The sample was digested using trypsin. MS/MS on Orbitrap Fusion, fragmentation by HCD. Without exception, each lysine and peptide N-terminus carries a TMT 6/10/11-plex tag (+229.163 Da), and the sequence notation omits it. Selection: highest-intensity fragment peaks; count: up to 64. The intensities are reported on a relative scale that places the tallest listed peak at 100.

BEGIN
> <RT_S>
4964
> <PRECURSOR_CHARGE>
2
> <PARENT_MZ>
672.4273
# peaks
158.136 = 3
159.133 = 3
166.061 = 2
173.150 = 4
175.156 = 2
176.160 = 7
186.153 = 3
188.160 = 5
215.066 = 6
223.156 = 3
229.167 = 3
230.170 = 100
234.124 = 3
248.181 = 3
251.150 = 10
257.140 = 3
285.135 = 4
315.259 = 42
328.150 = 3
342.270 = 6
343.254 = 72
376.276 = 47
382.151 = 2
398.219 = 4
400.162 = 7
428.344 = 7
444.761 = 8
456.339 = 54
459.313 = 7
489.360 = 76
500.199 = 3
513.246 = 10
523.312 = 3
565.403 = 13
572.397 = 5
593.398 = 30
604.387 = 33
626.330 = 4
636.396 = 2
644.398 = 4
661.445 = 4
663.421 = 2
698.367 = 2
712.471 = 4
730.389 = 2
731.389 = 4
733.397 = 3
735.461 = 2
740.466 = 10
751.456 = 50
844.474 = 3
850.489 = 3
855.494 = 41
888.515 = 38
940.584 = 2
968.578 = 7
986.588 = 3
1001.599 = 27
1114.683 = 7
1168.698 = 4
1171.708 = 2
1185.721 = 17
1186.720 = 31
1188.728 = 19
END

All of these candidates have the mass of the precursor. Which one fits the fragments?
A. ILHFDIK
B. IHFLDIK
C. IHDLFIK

Result: A, ILHFDIK. Counting the matched b and y ions gives 13 for A, 8 for B and 6 for C.

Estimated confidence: 99%
Fragment ions: y1 376.276, y2 489.360, y3 604.387, y4 751.456, y5 888.515, y5(2+) 444.761, y6 1001.599, b1 343.254, b2 456.339, b3 593.398, b4 740.466, b5 855.494, b6 968.578, a1 315.259, a2 428.344, a3 565.403, a4 712.471, a6 940.584, parent-H2O(2+) 663.421, internal LH-CO 223.156, internal LH 251.150, internal HF-CO 257.140, internal HF 285.135, internal LHF 398.219, internal HFD 400.162, internal LHFD 513.246, tag ion 230.170